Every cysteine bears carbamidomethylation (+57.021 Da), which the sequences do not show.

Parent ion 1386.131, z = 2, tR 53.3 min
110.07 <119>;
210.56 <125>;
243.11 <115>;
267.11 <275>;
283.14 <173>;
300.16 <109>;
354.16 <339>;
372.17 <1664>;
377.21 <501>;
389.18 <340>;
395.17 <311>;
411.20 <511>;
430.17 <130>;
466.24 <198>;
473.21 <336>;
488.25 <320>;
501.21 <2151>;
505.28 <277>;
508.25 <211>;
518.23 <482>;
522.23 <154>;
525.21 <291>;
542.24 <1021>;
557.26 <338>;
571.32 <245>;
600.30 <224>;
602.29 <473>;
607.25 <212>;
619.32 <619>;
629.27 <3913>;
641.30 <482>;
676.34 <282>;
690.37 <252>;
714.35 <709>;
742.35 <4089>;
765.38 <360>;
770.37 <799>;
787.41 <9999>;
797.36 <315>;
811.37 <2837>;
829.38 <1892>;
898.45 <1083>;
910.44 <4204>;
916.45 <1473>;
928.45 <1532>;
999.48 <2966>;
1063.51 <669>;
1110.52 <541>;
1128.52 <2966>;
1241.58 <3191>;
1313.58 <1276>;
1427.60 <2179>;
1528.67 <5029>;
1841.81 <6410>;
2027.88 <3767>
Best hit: AYHEQLSVAEITSSCFEPNSQM[Oxidation]VK
Match confidence: 80%
Other contenders: AYHEQLSVAEITSSCFEP[Oxidation]NSQMVK (confidence 10%)
These differ only in where the modification sits.
From protein: Tubulin alpha-8 chain (TUBA8, Q2HJB8); Species: Bos taurus; Observed mass: 2770.247 Da
Peak annotations, taking the likeliest candidate:
| m/z | ion |
|---|---|
| 110.07 | Imm-H |
| 354.16 | b3-H2O |
| 372.17 | b3 |
| 395.17 | int. HEQ |
| 430.17 | int. YHE |
| 473.21 | a4 |
| 501.21 | b4 |
| 508.25 | int. HEQL |
| 629.27 | b5 |
| 742.35 | b6 |
| 811.37 | b7-H2O |
| 829.38 | b7 |
| 910.44 | b8-H2O |
| 928.45 | b8 |
| 999.48 | b9 |
| 1110.52 | b10-H2O |
| 1128.52 | b10 |

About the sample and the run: The analysed material came from Bos taurus. The sample: material: assembled microtubules from brain tubulin; treatment: assembly with GDP-tubulin. Cleavage enzyme: trypsin. Tandem mass spectra were obtained on Q Exactive HF.